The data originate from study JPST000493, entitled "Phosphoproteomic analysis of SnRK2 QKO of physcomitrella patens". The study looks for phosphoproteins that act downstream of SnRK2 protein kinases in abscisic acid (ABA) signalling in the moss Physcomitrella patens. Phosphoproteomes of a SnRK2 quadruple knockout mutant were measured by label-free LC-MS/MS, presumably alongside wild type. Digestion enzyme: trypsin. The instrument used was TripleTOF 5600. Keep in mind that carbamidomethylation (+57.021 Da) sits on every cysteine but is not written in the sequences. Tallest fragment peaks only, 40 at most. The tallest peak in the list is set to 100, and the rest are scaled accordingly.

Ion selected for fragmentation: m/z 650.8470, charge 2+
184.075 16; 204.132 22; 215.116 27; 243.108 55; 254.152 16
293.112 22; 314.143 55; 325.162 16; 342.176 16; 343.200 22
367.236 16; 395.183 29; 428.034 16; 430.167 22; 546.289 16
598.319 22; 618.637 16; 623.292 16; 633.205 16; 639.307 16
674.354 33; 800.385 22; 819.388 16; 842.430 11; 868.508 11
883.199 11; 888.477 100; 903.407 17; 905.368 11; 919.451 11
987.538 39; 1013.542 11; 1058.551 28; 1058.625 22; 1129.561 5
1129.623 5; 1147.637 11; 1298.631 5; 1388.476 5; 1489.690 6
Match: NGAAVTLQNLDGK
Match confidence: almost certain, 99%
Modified residues: none
Explained intensity: 42%
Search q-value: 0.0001
Peak identities:
m/z 204.132: y2
m/z 215.116: a3
m/z 243.108: b3
m/z 314.143: b4
m/z 546.289: y5
m/z 674.354: y6
m/z 888.477: y8
m/z 987.538: y9
m/z 1129.623: y11